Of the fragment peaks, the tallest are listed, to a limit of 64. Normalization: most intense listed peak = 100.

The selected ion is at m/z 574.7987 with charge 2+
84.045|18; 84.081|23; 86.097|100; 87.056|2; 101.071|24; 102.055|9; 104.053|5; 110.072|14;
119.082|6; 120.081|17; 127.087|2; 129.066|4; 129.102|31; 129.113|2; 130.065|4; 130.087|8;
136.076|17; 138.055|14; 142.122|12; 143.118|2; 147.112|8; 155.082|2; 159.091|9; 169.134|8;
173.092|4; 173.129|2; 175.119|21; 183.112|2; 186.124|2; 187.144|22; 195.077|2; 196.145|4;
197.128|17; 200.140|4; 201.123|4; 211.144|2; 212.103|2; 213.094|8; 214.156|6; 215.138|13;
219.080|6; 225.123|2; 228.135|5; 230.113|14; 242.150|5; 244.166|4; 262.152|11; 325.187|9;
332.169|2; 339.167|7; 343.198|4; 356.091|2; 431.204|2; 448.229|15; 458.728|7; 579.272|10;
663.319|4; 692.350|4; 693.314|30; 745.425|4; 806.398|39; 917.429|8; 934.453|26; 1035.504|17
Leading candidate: ITQLNMWSR
Certainty: 0.99
Not ruled out: nothing close
Elemental formula: C50H81N15O14S
Backbone bonds with an ion: 8 of 8
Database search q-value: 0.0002
Order not fixed by the main ion series: none
Fragment matches:
ion	m/z
Q-NH3 immonium	84.045
L/I immonium	86.097
N immonium	87.056
Q immonium	101.071
M immonium	104.053
R immonium	129.113
W immonium	159.091
y(1)+	175.119
a(2)+	187.144
b(2)-H2O+	197.128
internal LN-CO	200.140
internal TQ-H2O	212.103
internal QL-CO	214.156
b(2)+	215.138
internal LN	228.135
internal TQ	230.113
internal QL	242.150
y(2)+	262.152
b(3)-H2O+	325.187
b(3)+	343.198
y(3)-NH3+	431.204
y(3)+	448.229
y(7)-H2O++	458.728
y(4)+	579.272
y(5)+	693.314
y(6)+	806.398
y(7)-NH3+	917.429
y(7)+	934.453
y(8)+	1035.504

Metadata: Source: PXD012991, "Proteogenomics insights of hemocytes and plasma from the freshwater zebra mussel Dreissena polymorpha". Organism(s): Dreissena polymorpha. Digested with trypsin. Data were collected on Q Exactive.